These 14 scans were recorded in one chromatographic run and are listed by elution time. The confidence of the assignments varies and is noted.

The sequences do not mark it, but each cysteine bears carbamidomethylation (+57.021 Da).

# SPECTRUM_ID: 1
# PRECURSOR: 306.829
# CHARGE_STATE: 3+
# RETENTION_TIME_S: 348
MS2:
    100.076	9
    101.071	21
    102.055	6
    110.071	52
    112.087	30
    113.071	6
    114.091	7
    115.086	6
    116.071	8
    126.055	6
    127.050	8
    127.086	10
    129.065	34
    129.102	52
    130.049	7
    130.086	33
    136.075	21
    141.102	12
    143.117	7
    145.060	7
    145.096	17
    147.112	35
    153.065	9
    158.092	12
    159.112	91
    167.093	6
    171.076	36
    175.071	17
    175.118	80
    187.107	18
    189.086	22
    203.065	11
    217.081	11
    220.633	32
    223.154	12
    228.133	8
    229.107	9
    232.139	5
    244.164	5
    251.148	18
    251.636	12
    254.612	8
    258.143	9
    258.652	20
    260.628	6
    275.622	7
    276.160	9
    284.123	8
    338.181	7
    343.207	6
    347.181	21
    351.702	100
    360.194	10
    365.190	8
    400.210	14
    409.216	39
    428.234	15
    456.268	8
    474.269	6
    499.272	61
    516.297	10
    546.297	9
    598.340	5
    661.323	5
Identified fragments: y1 (175.118); y4 (516.297); y4²⁺ (258.652); y6²⁺ (351.702); y7²⁺ (409.216); b2 (217.081); y1-NH3 (158.092); y3-NH3 (428.234); y4-NH3 (499.272); y5-NH3 (598.340); y7-H2O²⁺ (400.210); a2 (189.086); int(SVA) (258.143); immonium R-NH3 (112.087)
Peptide call: TDSVANRR [near certain, 98%]
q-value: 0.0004 | Residues whose order the peaks leave open: S3-V4, A5-R7

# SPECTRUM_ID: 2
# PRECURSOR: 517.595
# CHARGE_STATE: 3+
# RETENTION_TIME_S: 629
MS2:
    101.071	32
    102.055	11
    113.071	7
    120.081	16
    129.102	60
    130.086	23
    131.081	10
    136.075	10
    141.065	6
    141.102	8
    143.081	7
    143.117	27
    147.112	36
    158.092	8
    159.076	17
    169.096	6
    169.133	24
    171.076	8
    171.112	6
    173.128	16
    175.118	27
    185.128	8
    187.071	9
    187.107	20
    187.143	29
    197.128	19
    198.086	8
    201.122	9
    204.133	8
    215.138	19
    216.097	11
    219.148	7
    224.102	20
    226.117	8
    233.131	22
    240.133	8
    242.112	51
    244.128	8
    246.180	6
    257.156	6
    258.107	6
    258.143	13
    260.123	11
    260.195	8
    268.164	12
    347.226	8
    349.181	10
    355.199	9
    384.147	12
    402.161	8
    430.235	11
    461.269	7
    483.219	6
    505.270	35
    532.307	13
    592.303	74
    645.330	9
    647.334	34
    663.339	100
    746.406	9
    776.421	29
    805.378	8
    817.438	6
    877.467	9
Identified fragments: y1 (147.112); y2 (246.180); y3 (347.226); y4 (461.269); y5 (532.307); y6 (647.334); y7 (746.406); y8 (817.438); b7 (805.378); y1-H2O (129.102); y1-NH3 (130.086); y5-NH3²⁺ (258.143); b2-CH4SO (197.128); a2 (233.131); immonium E (102.055)
Peptide call: M(+15.99)IDKTEAVDANTVK [near certain, 99%]
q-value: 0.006 | Residues whose order the peaks leave open: M1-E6

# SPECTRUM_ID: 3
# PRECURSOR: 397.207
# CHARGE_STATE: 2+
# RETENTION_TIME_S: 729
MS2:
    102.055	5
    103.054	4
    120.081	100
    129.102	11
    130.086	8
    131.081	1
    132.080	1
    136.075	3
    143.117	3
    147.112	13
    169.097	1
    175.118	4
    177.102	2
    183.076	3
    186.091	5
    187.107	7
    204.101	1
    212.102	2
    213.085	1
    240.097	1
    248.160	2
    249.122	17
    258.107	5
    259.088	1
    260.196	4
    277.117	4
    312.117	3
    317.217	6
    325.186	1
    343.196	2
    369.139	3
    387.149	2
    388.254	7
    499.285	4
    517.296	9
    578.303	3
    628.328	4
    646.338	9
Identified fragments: y1 (147.112); y2 (260.196); y3 (317.217); y4 (388.254); y5 (517.296); y6 (646.338); b2 (277.117); y1-H2O (129.102); y1-NH3 (130.086); y5-H2O (499.285); y6-H2O (628.328); a2 (249.122); int(EAG-H2O) (240.097); int(EAG) (258.107); int(EEAG) (387.149); immonium E (102.055); immonium F (120.081)
Peptide call: FEEAGLK [near certain, 99%]
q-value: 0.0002 | Residues whose order the peaks leave open: none

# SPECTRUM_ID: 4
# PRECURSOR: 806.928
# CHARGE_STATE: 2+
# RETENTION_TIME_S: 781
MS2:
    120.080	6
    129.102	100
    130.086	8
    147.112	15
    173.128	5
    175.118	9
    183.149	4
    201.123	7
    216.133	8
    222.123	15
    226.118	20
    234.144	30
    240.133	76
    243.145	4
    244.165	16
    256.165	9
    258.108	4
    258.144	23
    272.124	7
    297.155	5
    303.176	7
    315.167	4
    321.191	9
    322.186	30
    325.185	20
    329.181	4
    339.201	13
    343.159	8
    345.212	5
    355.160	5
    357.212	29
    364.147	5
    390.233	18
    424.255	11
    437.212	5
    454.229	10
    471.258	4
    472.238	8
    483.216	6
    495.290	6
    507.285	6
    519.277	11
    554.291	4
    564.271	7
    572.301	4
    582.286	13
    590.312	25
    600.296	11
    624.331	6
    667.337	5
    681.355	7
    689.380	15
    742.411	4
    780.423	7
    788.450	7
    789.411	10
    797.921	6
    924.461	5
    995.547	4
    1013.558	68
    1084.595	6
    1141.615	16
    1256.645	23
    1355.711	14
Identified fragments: y1 (147.112); y2 (234.144); y4 (390.233); y5 (519.277); y6 (590.312); y7 (689.380); y8 (788.450); y10 (1013.558); y10²⁺ (507.285); y11 (1084.595); y12 (1141.615); y13 (1256.645); y14 (1355.711); y15²⁺ (742.411); b2 (258.144); b3 (357.212); b4 (472.238); b6 (600.296); y1-H2O (129.102); y1-NH3 (130.086); y2-H2O (216.133); y6-H2O (572.301); y10-H2O (995.547); b2-H2O (240.133); b3-H2O (339.201); b4-H2O (454.229); b6-H2O (582.286); b14-H2O²⁺ (681.355); p-H2O²⁺ (797.921); int(PQ) (226.118); int(AEG) (258.108); int(VDG) (272.124); int(APQ) (297.155); int(PQV) (325.185); int(VDGA) (343.159); int(PQVV) (424.255); int(PQVVA) (495.290); int(PQVVAE) (624.331)
Peptide call: EKVDGAPQVVAEGVSK [near certain, 99%]
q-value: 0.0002 | Residues whose order the peaks leave open: P7-Q8, G13-V14

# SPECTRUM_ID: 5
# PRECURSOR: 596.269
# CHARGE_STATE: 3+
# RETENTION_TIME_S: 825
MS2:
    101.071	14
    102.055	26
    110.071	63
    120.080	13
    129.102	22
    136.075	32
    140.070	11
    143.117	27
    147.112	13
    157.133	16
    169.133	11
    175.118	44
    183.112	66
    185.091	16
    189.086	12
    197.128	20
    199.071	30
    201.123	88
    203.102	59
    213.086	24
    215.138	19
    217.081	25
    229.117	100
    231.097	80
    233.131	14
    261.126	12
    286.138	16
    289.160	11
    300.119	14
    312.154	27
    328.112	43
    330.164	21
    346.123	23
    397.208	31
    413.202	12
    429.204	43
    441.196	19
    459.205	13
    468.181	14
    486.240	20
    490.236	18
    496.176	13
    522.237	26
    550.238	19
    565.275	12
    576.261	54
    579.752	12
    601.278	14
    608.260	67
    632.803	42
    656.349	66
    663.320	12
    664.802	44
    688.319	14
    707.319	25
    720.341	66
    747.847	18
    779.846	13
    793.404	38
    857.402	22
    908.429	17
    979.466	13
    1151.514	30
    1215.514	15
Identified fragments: y1 (175.118); y2 (289.160); y4 (550.238); y5 (663.320); y6 (720.341); y7 (857.402); y7²⁺ (429.204); y9²⁺ (522.237); y10²⁺ (579.752); y11 (1215.514); y11²⁺ (608.260); y12²⁺ (664.802); y14²⁺ (779.846); b2 (229.117); b3 (330.164); b4 (459.205); y4-CH4SO (486.240); y6-CH4SO (656.349); y7-CH4SO (793.404); y7-CH4SO²⁺ (397.208); y8-CH4SO (908.429); y9-CH4SO (979.466); y9-CH4SO²⁺ (490.236); y11-CH4SO (1151.514); y11-CH4SO²⁺ (576.261); y12-CH4SO²⁺ (632.803); y14-CH4SO²⁺ (747.847); b3-H2O (312.154); b4-H2O (441.196); a2 (201.123); int(IGD) (286.138); int(DTE-H2O) (328.112); int(DTE) (346.123); immonium E (102.055); immonium H (110.071)
Peptide call: LDTEIGDADHGLNM(+15.99)NR [near certain, 99%]
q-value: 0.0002 | Residues whose order the peaks leave open: L1-D2, A8-D9, N13-M14

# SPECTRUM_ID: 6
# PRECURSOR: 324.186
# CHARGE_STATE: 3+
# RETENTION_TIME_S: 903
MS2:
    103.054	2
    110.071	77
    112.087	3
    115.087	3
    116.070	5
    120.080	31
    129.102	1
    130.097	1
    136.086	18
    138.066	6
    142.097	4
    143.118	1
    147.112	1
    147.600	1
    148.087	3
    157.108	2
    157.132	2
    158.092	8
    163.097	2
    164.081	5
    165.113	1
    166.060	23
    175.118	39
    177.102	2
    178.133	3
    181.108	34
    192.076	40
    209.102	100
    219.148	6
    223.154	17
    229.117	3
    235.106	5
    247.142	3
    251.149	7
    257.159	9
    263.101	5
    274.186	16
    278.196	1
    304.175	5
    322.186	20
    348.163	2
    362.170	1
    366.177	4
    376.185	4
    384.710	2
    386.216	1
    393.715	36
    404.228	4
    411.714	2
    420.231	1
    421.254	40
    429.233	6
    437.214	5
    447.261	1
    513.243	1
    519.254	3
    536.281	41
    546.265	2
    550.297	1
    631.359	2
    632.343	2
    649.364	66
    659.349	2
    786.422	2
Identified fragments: y1 (175.118); y2 (274.186); y3 (421.254); y4 (536.281); y5 (649.364); y6 (786.422); y6²⁺ (393.715); y7²⁺ (429.233); b3 (322.186); b5 (550.297); y1-H2O (157.108); y1-NH3 (158.092); y2-NH3 (257.159); y3-NH3 (404.228); y4-NH3 (519.254); y5-H2O (631.359); y5-NH3 (632.343); y6-H2O²⁺ (384.710); y7-H2O²⁺ (420.231); b3-H2O (304.175); a2 (157.132); int(AH-CO) (181.108); int(AH) (209.102); int(FV-CO) (219.148); int(HI-CO) (223.154); int(ID) (229.117); int(DF-CO) (235.106); int(FV) (247.142); int(HI) (251.149); int(DF) (263.101); int(DFV) (362.170); int(HID) (366.177); int(IDF) (376.185); int(AHID) (437.214); int(HIDF) (513.243); immonium H (110.071); immonium R-NH3 (112.087); immonium F (120.080)
Peptide call: LAHIDFVR [near certain, 99%]
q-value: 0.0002 | Residues whose order the peaks leave open: none

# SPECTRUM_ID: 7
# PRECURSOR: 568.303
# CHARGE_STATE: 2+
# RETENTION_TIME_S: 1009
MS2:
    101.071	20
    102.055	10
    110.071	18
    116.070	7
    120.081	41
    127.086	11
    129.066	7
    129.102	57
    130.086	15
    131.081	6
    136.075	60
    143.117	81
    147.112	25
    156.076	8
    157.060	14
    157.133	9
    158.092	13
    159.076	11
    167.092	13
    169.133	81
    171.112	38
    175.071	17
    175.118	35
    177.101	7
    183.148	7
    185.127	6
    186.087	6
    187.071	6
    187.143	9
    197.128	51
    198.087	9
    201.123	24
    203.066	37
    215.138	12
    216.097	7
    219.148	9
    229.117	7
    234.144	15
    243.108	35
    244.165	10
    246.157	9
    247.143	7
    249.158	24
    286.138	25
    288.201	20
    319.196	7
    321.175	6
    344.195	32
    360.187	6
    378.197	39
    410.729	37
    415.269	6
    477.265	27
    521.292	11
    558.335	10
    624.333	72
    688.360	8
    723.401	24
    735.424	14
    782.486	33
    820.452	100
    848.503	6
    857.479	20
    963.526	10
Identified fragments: y1 (147.112); y2 (234.144); y3 (321.175); y4 (378.197); y5 (477.265); y6 (624.333); y7 (723.401); y8 (820.452); y8²⁺ (410.729); b2 (203.066); y1-H2O (129.102); y1-NH3 (130.086); y4-H2O (360.187); a2 (175.071); int(PVF) (344.195); immonium F (120.081)
Peptide call: SDIPVFVGSSK [near certain, 99%]
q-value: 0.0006 | Residues whose order the peaks leave open: S1-D2
Apparently also in the isolation window: GLDITITTTAK/2 at m/z 567.32, with b2 (171.112); b3 (286.138); y3 (319.196); y5 (521.292); y7 (735.424); y8 (848.503); y9 (963.526)

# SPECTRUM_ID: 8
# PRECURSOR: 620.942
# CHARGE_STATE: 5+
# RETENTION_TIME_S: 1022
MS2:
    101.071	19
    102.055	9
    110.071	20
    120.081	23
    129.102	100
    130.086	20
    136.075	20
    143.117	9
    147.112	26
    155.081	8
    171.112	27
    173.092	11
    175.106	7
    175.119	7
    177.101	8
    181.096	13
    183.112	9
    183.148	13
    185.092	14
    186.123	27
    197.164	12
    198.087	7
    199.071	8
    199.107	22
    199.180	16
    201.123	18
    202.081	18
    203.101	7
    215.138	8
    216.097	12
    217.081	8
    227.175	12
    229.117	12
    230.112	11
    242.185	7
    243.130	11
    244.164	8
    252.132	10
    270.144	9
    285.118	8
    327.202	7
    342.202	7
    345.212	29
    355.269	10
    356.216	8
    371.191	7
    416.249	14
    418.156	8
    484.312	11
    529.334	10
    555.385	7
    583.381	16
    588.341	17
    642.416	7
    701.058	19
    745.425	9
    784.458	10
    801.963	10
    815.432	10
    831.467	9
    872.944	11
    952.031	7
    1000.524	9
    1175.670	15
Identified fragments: y1 (147.112); y3 (345.212); y4 (416.249); y5 (529.334); y6 (642.416); y11 (1175.670); y11²⁺ (588.341); y14²⁺ (745.425); y15²⁺ (801.963); y18²⁺ (952.031); y20³⁺ (701.058); b2 (242.185); b3 (355.269); b4 (484.312); b5 (583.381); b7 (784.458); b9 (1000.524); y1-H2O (129.102); y1-NH3 (130.086); y3-H2O (327.202); a5 (555.385); int(PTA-H2O) (252.132); int(PTA) (270.144); int(LEV) (342.202); int(ILE) (356.216); int(QLE) (371.191); int(SNTD) (418.156); immonium Q (101.071); immonium E (102.055); immonium H (110.071)
Peptide call: KILEVSNTDPTATQLEGKPLADHLLAPTK [near certain, 99%]
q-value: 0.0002 | Residues whose order the peaks leave open: K1-I2, S6-N7, T8-D9, P10-T11, A12-Q14, E16-K18, P19-H23, P27-T28

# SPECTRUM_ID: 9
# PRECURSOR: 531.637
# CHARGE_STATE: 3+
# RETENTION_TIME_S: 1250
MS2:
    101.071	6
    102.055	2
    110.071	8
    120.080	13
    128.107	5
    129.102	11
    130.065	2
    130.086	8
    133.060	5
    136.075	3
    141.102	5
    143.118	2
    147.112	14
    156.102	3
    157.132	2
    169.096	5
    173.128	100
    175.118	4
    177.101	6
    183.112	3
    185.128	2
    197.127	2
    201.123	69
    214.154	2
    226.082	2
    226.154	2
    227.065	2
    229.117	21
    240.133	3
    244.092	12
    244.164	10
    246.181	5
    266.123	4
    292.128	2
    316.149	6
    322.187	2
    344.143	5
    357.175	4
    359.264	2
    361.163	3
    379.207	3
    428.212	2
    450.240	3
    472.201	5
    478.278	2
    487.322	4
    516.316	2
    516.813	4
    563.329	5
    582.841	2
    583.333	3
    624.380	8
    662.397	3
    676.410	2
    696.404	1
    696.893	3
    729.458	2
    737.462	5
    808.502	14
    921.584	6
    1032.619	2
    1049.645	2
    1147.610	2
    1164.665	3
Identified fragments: y1 (147.112); y2 (246.181); y3 (359.264); y4 (487.322); y4²⁺ (244.164); y5 (624.380); y6 (737.462); y7 (808.502); y8 (921.584); y9 (1049.645); y10 (1164.665); y10²⁺ (582.841); y12²⁺ (696.893); b2 (201.123); b3 (316.149); y1-H2O (129.102); y1-NH3 (130.086); y9-NH3 (1032.619); y9-NH3²⁺ (516.813); b2-H2O (183.112); a2 (173.128); int(IA-CO) (157.132); int(IA) (185.128); int(LD) (229.117); int(DQ) (244.092); int(HQ) (266.123); int(ALH) (322.187); int(DID) (344.143); int(IDQ) (357.175); int(LHQ) (379.207); int(DQIA) (428.212); int(ALHQ) (450.240); int(DIDQ) (472.201); int(HQLV) (478.278); immonium Q (101.071); immonium H (110.071)
Peptide call: SLDIDQIALHQLVK [near certain, 99%]
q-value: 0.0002 | Residues whose order the peaks leave open: S1-L2

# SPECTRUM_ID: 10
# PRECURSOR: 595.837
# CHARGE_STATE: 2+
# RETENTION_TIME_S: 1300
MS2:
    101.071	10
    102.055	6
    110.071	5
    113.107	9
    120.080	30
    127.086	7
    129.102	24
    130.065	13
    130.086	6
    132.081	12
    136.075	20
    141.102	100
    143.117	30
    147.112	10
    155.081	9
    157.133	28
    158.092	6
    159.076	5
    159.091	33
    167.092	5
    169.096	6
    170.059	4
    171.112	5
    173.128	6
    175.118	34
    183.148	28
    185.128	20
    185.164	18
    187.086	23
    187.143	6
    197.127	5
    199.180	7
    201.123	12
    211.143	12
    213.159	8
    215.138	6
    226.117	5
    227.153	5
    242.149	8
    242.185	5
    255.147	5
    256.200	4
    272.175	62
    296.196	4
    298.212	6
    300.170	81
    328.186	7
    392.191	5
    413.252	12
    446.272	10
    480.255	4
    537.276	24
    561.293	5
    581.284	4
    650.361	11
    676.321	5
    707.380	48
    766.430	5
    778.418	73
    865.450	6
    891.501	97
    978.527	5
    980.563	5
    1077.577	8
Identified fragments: y1 (175.118); y4 (480.255); y5 (537.276); y6 (650.361); y7 (707.380); y8 (778.418); y9 (891.501); y10 (1077.577); b2 (300.170); b3 (413.252); y1-NH3 (158.092); y3-NH3 (392.191); a2 (272.175); int(GL-CO) (143.117); int(LA-CO) (157.133); int(GL) (171.112); int(LA) (185.128); int(LAG) (242.149); immonium Y (136.075); immonium W (159.091)
Peptide call: IWLAGLGAYAR [likely, 75%]; alternatively IWLAGIGAYAR [long shot, 20%]
Mass alone cannot separate the I and L versions.

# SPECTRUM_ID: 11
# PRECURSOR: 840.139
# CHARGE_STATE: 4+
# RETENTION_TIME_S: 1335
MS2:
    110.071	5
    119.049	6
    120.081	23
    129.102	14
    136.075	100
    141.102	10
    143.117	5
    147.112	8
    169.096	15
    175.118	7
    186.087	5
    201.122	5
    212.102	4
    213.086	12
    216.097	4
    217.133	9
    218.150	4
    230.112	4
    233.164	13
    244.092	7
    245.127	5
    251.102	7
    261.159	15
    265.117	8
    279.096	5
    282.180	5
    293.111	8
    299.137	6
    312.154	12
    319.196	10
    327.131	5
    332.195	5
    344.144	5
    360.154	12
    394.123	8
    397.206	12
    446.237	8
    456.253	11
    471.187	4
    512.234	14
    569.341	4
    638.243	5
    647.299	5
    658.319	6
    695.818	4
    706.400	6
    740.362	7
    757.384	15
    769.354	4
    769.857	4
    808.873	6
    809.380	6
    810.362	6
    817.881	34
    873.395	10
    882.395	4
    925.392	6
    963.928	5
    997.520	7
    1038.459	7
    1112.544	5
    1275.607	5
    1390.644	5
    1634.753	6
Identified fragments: y1 (147.112); y2 (218.150); y3 (319.196); y4 (456.253); y5 (569.341); y6 (706.400); y8 (997.520); y9 (1112.544); y10 (1275.607); y11 (1390.644); y11²⁺ (695.818); y12²⁺ (769.354); y13 (1634.753); y13²⁺ (817.881); y14²⁺ (882.395); y15²⁺ (963.928); b2 (261.159); b3 (332.195); b4 (446.237); b6 (658.319); b7 (757.384); y1-H2O (129.102); y2-NH3 (201.122); y13-H2O²⁺ (808.873); y14-H2O²⁺ (873.395); b7-NH3 (740.362); a2 (233.164); int(PA-CO) (141.102); int(PA) (169.096); int(AN) (186.087); int(NP) (212.102); int(PD) (213.086); int(PF-CO) (217.133); int(PF) (245.127); int(DY-CO) (251.102); int(YE-CO) (265.117); int(DY) (279.096); int(PAL) (282.180); int(YE) (293.111); int(YY-CO) (299.137); int(PDV) (312.154); int(YY) (327.131); int(LDD) (344.144); int(PFD) (360.154); int(DDY) (394.123); int(PALD) (397.206); int(PALDD) (512.234); int(PFDYD) (638.243); immonium H (110.071); immonium F (120.081); immonium Y (136.075); y12²⁺ M+1 (769.857); y13-H2O²⁺ M+1 (809.380)
Peptide call: IFANPDVPALDDYYEPFDYDYQHLHTAK [near certain, 99%]
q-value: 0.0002 | Residues whose order the peaks leave open: I1-F2, P5-D6, P8-Y13, Y21-Q22

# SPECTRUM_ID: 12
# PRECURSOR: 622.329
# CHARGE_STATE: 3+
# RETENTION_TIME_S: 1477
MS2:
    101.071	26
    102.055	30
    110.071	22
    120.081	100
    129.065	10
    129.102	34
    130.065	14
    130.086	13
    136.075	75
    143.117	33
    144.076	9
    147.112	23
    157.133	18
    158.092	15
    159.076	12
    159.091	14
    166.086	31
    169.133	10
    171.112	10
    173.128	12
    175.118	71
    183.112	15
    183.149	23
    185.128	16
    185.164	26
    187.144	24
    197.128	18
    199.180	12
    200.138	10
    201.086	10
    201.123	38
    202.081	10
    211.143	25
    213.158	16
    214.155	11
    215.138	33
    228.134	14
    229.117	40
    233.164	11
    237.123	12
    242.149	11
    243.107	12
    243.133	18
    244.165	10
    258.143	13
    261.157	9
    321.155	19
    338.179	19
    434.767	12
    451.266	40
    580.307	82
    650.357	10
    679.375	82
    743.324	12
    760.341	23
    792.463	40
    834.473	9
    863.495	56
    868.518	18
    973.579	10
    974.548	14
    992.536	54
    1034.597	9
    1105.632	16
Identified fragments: y1 (175.118); y2 (338.179); y3 (451.266); y4 (580.307); y5 (679.375); y6 (792.463); y7 (863.495); y8 (992.536); y9 (1105.632); b2 (229.117); b7 (760.341); y1-NH3 (158.092); y2-NH3 (321.155); b7-NH3 (743.324); a2 (201.123); int(AL-CO) (157.133); int(AL) (185.128); int(LV-CO) (185.164); int(EA) (201.086); int(SN) (202.081); int(LV) (213.158); int(QL-CO) (214.155); int(LE-CO) (215.138); int(QL) (242.149); int(NQ) (243.107); int(LE) (243.133); immonium Q (101.071); immonium E (102.055); immonium Y (136.075)
Peptide call: IDTTSNQLEALVEIYR [very likely, 90%]
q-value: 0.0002 | Residues whose order the peaks leave open: I1-D2, T3-Q7

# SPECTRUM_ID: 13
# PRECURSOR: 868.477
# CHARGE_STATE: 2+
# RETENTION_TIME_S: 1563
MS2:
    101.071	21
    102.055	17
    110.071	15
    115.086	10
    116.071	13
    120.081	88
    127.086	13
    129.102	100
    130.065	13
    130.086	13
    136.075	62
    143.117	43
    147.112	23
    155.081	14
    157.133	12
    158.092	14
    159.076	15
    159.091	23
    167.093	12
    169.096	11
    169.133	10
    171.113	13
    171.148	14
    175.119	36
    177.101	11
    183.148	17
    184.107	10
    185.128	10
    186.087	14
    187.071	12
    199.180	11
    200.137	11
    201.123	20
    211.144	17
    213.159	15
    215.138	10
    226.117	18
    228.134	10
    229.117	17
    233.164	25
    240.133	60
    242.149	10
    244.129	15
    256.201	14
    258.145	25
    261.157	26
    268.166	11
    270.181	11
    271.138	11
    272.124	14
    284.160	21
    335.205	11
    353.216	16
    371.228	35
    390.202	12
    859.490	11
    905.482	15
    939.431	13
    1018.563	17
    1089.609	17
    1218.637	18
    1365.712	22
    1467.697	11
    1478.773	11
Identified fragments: y1 (147.112); y9 (905.482); y10 (1018.563); y11 (1089.609); y12 (1218.637); y13 (1365.712); y14 (1478.773); b2 (258.145); b3 (371.228); y1-H2O (129.102); y1-NH3 (130.086); b2-H2O (240.133); b3-H2O (353.216); a1 (102.055); int(ATA-H2O) (226.117); int(ATA) (244.129); int(IFE) (390.202); immonium F (120.081)
Peptide call: EKIFEALETALATATK [very likely, 90%]
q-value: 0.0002 | Residues whose order the peaks leave open: E1-K2, E8-T15

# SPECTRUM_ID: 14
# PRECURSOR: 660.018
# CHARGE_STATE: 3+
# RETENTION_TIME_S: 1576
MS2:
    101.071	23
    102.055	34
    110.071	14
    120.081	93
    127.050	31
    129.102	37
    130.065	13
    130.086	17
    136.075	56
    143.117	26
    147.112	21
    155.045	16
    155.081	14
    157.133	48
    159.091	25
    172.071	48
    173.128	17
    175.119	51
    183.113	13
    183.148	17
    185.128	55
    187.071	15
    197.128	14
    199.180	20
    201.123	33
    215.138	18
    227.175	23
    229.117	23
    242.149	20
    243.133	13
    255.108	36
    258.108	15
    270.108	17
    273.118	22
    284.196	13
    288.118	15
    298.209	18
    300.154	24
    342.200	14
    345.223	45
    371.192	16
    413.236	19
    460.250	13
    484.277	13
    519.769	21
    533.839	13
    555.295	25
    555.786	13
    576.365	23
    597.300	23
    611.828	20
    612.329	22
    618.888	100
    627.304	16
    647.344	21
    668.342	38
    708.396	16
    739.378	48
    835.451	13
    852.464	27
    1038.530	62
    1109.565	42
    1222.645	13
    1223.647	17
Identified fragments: y1 (175.119); y3 (345.223); y4 (460.250); y5 (597.300); y6 (668.342); y7 (739.378); y8 (852.464); y10 (1038.530); y10²⁺ (519.769); y11 (1109.565); y11²⁺ (555.295); y12 (1222.645); y12²⁺ (611.828); y13²⁺ (647.344); b2 (172.071); b3 (273.118); y8-NH3 (835.451); b2-NH3 (155.045); b3-H2O (255.108); int(LAG) (242.149); int(AGE) (258.108); int(TAD-H2O) (270.108); int(TAD) (288.118); int(LLA) (298.209); int(ADL) (300.154); int(DLL) (342.200); int(LAGE) (371.192); int(ADLL) (413.236); immonium E (102.055); immonium H (110.071); y12²⁺ M+1 (612.329); y12 M+1 (1223.647)
Peptide call: GNTADLLALAGELAAHDGLR [near certain, 99%]
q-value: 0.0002 | Residues whose order the peaks leave open: G1-N2, A4-L7, G11-E12, G18-L19

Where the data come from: Enzyme used for proteolysis: trypsin. MS2 spectra: HCD, acquired on Q Exactive HF.